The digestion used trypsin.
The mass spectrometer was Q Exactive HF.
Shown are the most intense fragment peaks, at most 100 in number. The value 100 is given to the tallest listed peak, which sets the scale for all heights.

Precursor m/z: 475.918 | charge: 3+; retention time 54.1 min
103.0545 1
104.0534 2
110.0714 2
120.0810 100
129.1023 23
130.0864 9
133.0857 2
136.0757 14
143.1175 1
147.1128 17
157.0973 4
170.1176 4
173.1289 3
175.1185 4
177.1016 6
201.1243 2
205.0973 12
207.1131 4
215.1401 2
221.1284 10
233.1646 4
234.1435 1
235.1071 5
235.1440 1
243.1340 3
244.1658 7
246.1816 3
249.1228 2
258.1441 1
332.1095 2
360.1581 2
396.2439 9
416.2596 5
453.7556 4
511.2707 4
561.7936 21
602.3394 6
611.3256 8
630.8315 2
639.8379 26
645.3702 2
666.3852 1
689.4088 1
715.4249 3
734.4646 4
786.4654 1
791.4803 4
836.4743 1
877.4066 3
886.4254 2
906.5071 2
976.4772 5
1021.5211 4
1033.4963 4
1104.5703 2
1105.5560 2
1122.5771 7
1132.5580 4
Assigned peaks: 120.0810 (imm(F)), 639.8379 (y11(2+)), 129.1023 (y1-H2O), 561.7936 (y9(2+)), 147.1128 (y1), 205.0973 (b2), 130.0864 (y1-NH3), 396.2439 (y6(2+)), 611.3256 (y10(2+)), 1122.5771 (y9), 177.1016 (a2), 157.0973 (int GV), 511.2707 (y8(2+)), 791.4803 (y6), 1033.4963 (b9), 453.7556 (y7(2+)), 1021.5211 (y8), 246.1816 (y2), 173.1289 (int VT-CO), 630.8315 (y11-H2O(2+)), 1104.5703 (y9-H2O), 906.5071 (y7), 201.1243 (int VT), 332.1095 (int TDD), 1105.5560 (y9-NH3), 258.1441 (int GVT)
Best candidate: FGVTDDLREFVK [near certain, 99%]
Molecular formula: C65H100N16O20; Theoretical neutral mass: 1424.7300 Da; Cleavages seen: 9 of 11; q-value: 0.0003; Stretches of unproven order: L7-E9